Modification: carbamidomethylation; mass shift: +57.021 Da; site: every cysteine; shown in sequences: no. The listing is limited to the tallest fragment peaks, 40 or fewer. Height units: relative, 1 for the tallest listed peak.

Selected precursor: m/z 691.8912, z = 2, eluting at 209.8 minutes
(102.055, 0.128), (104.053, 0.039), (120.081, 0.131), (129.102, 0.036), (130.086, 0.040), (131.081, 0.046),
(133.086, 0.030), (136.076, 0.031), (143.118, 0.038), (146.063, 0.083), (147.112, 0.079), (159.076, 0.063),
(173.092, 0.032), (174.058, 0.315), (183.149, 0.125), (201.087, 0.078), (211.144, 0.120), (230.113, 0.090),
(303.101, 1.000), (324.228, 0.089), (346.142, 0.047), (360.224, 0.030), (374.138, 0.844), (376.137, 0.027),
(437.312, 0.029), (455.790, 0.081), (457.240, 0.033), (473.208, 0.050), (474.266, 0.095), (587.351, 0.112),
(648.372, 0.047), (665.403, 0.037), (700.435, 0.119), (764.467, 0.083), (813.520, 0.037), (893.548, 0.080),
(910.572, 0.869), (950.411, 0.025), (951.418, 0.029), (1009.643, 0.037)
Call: [Acetyl]-MEAVPLLLNNVK 99%
PTMs: acetylation on the N-terminus; Chemical formula: C62H107N15O18S; Theoretical neutral mass: 1381.7639 Da; Precursor mass error: +2.8 ppm; Bond coverage: 10 of 11; Protein: Krueppel-like factor 12 (KLF12, Q9Y4X4); Location: 51-62; Taxon: Homo sapiens; Observed mass: 1381.768 Da; Order taken from the database: N10-V11
Peak labels: 147.11 = y1 +K, 360.22 = y3 +NV, 474.27 = y4 +N, 587.35 = y5 +L, 700.44 = y6 +L, 813.52 = y7 +L, 910.57 = y8 +P, 455.79 = y8^2+, 1009.64 = y9 +V, 174.06 = b1 +[Acetyl]-M, 303.10 = b2 +E, 374.14 = b3 +A, 473.21 = b4 +V, 129.10 = y1-H2O, 130.09 = y1-NH3, 457.24 = y4-NH3, 893.55 = y8-NH3, 146.06 = a1, 346.14 = a3, 173.09 = int(EA-CO), 183.15 = int(PL-CO), 201.09 = int(EA), 211.14 = int(PL), 324.23 = int(PLL), 437.31 = int(PLLL), 102.06 = Imm-E, 104.05 = Imm-M

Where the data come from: Species sampled: Homo sapiens. Sample conditions: method: Q Exactive, LC-MS/MS. Fragmented by HCD.